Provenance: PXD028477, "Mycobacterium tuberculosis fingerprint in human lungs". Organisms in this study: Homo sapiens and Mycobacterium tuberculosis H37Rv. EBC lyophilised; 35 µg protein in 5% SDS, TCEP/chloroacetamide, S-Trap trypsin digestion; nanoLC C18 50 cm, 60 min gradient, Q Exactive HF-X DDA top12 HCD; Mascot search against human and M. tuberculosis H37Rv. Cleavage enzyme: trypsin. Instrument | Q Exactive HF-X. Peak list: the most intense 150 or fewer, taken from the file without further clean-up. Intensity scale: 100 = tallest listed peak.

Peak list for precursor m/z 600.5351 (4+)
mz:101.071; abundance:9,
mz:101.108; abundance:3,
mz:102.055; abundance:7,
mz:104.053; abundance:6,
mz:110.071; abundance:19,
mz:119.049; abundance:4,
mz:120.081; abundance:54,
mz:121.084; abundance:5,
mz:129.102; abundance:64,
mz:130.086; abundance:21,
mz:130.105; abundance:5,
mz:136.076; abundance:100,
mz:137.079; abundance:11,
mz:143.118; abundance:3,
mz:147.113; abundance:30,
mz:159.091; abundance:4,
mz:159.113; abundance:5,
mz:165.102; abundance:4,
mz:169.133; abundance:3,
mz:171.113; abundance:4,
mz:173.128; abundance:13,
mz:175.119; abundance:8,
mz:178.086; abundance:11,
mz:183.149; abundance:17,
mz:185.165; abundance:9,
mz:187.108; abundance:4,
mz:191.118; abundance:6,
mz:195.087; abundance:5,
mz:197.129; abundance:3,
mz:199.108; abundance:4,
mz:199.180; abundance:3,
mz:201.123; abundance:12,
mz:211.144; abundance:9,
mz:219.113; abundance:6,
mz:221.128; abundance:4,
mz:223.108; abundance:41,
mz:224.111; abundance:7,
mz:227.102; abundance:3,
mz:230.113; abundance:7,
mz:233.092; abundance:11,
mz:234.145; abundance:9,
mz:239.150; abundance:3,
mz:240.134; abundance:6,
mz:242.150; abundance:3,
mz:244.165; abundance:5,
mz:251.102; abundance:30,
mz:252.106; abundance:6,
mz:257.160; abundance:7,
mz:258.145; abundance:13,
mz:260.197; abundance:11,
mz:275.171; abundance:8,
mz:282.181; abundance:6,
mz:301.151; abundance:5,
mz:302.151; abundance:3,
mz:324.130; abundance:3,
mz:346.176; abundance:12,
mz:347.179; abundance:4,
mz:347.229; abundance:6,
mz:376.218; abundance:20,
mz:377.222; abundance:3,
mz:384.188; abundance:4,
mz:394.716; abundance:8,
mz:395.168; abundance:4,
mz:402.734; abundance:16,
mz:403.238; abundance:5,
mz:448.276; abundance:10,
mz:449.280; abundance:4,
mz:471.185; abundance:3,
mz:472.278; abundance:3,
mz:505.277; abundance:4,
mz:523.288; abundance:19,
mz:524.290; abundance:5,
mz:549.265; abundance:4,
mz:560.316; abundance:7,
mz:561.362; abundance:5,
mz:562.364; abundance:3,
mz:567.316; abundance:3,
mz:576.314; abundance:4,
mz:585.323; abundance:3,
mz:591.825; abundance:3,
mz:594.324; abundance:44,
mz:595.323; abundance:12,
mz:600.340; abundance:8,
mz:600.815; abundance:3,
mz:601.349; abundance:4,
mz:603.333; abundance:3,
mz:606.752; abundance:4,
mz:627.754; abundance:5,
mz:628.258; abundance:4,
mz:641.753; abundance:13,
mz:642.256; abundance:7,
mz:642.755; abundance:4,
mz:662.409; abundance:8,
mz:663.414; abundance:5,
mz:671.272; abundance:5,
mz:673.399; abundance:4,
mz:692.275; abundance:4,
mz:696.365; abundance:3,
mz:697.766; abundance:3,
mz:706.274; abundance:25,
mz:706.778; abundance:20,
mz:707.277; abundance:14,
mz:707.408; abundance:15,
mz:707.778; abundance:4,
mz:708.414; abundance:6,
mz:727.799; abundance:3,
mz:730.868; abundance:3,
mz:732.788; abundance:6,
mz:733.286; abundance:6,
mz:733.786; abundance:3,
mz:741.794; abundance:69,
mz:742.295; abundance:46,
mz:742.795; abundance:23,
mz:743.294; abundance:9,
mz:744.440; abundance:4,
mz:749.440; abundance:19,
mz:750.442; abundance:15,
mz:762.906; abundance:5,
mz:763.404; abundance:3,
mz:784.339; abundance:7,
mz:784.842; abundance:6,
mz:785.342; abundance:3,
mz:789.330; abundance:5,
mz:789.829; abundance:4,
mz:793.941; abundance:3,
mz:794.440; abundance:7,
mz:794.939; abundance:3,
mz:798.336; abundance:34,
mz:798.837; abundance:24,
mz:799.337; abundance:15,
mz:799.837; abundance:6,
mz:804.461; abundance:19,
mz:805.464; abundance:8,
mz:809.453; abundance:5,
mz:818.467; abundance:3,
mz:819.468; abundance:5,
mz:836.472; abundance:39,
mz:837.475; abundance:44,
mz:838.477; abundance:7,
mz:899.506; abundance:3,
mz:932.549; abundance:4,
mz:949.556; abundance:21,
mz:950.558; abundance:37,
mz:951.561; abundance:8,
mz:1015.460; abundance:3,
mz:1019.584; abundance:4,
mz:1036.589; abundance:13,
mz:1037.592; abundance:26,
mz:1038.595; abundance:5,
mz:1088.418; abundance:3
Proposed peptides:
1. KGDTFSC(+119.00)MVGHEALPLAFTQK: medium
Observed mass: 2398.111 Da
Peak identities:
mz,ion
147.11,y1
275.17,y2
376.22,y3
523.29,y4
594.32,y5
707.41,y6
804.46,y7
402.73,y7^2
301.15,b3
549.27,b5
1088.42,b9
641.75,b11^2
706.27,b12^2
471.19,b12^3
741.79,b13^2
798.34,b14^2
129.10,y1-H2O
130.09,y1-NH3
257.16,y2-H2O
258.15,y2-NH3
505.28,y4-H2O
576.31,y5-H2O
384.19,b4-H2O
697.77,b12-NH3^2
732.79,b13-H2O^2
789.33,b14-H2O^2
101.11,a1
282.18,internal ALP
324.13,internal GHE
395.17,internal GHEA
101.07,imm(Q)
102.06,imm(E)
104.05,imm(M)
110.07,imm(H)
120.08,imm(F)
121.08,imm(F) isotope
130.11,y1-H2O isotope
377.22,y3 isotope
403.24,y7^2 isotope
524.29,y4 isotope
595.32,y5 isotope
642.26,b11^2 isotope
642.76,b11^2 2nd isotope
706.78,b12^2 isotope
707.28,b12^2 2nd isotope
707.78,b12^2 3rd isotope
708.41,y6 isotope
733.29,b13-H2O^2 isotope
733.79,b13-H2O^2 2nd isotope
742.30,b13^2 isotope
742.80,b13^2 2nd isotope
743.29,b13^2 3rd isotope
789.83,b14-H2O^2 isotope
798.84,b14^2 isotope
799.34,b14^2 2nd isotope
799.84,b14^2 3rd isotope
805.46,y7 isotope